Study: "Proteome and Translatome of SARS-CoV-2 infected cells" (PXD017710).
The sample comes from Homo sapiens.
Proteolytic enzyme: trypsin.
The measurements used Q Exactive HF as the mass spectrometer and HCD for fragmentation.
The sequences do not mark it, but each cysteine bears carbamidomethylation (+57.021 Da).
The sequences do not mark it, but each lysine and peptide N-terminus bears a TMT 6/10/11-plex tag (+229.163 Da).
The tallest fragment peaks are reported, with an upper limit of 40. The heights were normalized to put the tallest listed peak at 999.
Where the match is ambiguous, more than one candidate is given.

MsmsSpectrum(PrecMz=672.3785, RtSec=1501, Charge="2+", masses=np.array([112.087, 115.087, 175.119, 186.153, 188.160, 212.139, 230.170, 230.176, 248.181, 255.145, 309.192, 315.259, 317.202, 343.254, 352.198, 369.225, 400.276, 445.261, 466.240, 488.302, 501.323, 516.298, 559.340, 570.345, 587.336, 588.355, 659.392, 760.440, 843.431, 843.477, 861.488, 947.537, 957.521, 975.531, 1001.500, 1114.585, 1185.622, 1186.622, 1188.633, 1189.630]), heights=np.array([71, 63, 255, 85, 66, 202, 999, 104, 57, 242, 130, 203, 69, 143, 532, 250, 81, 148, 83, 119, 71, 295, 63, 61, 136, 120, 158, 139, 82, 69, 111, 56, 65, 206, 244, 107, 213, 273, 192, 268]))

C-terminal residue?
R, arginine.

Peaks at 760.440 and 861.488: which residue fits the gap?
Subtraction gives 101.048, which matches the residue mass of threonine (T) (101.048).

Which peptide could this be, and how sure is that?
#1 LGTSATTNPPR	confident

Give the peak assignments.
112.09 (Imm-R-NH3); 175.12 (y(1)); 230.17 (cleaved tag); 255.15 (y(2)-NH3); 315.26 (a(1)); 343.25 (b(1)); 352.20 (y(3)-NH3); 369.23 (y(3)); 400.28 (b(2)); 466.24 (y(4)-NH3); 501.32 (b(3)); 570.35 (b(4)-H2O); 588.36 (b(4)); 659.39 (b(5)); 760.44 (b(6)); 843.43 (y(8)); 843.48 (b(7)-H2O); 861.49 (b(7)); 947.54 (a(8)); 957.52 (b(8)-H2O); 975.53 (b(8)); 1001.50 (y(10))

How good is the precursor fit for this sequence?
Computed m/z 672.3777, giving +1.2 ppm error.

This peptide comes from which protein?
GPI ethanolamine phosphate transferase 3, catalytic subunit (PIGO, Q8TEQ8), residues 605 to 615.

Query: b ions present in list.
b1, b2, b3, b4, b5, b6, b7 and b8.